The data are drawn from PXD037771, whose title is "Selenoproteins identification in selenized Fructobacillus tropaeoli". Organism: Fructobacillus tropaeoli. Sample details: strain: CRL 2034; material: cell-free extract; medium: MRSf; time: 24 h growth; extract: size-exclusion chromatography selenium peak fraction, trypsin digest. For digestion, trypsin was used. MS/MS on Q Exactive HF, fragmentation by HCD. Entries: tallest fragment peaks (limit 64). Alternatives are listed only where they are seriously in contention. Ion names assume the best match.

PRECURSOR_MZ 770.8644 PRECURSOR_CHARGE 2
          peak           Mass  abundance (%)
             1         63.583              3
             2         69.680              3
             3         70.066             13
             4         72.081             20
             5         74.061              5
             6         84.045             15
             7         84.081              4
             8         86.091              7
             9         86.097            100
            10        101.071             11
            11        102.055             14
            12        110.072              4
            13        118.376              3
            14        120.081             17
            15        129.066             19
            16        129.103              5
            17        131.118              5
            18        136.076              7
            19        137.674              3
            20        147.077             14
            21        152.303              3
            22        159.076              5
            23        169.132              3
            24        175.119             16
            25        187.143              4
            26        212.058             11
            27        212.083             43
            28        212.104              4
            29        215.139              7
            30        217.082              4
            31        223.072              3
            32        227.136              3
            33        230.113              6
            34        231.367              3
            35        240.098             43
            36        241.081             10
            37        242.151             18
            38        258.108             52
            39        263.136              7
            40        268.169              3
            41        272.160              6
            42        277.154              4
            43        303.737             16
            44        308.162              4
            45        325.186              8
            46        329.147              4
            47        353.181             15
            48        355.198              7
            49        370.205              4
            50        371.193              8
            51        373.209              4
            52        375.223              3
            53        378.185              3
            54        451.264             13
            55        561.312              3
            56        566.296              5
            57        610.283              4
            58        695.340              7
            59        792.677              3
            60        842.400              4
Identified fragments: Imm-E-H2O (84.045); Imm-L/I (86.097); Imm-Q (101.071); a1 (102.055); Imm-F (120.081); Imm-Y (136.076); y1 (175.119); a2 (230.113); b2-H2O (240.098); b2-NH3 (241.081); internal-QI (242.151); b2 (258.108); internal-YL (277.154); internal-QEA (329.147); b3-H2O (353.181); b3 (371.193); y3 (451.264); y4 (566.296); b5-H2O (610.283); y5 (695.340); y6 (842.400)
Peptide matches: {"EQIQEAFEDYLR": 0.99}
Modified residues: none
Monoisotopic mass: 1539.7205 Da
Mass error: -4.1 ppm
Explained intensity: 58%
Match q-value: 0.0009
Order not fixed by the main ion series: E1-Q2, Q4-A6, Y10-L11